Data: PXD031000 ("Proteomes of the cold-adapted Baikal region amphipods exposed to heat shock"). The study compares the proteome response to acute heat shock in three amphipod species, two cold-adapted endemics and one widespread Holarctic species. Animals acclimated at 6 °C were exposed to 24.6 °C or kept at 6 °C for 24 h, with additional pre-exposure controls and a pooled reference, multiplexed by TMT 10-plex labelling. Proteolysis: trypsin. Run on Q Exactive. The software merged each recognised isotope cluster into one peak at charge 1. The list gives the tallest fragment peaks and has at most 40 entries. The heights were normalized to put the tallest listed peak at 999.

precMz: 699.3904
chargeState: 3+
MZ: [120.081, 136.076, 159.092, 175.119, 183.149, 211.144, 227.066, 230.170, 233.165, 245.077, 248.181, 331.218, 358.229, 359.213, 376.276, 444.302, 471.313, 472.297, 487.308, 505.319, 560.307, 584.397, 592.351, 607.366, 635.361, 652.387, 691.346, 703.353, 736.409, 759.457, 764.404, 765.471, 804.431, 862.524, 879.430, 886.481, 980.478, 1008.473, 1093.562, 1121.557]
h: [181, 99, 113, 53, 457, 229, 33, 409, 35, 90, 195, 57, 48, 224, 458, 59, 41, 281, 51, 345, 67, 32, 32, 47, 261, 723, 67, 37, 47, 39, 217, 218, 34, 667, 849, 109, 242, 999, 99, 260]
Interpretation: (tmt)-ELYEDELIPLFEK(tmt), firm, 99%
Monoisotopic mass: 2095.1495 Da | Intensity explained: 90% | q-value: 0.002 | Precursor neutral mass: 2095.149 Da | Order taken from the database: none
Peak assignments:
1008.47  b6
879.43  b5
652.39  y3
862.52  y5
376.28  y1
183.15  int(IP-CO)
230.17  tag ion
505.32  y2
472.30  b2
635.36  b3
1121.56  b7
980.48  a6
211.14  int(IP)
359.21  b1
765.47  y4
764.40  b4
120.08  Imm-F
136.08  Imm-Y
1093.56  a7
245.08  int(ED)
444.30  a2
331.22  a1
487.31  y2-H2O
736.41  a4
607.37  a3
804.43  y11-NH3++
227.07  int(ED-H2O)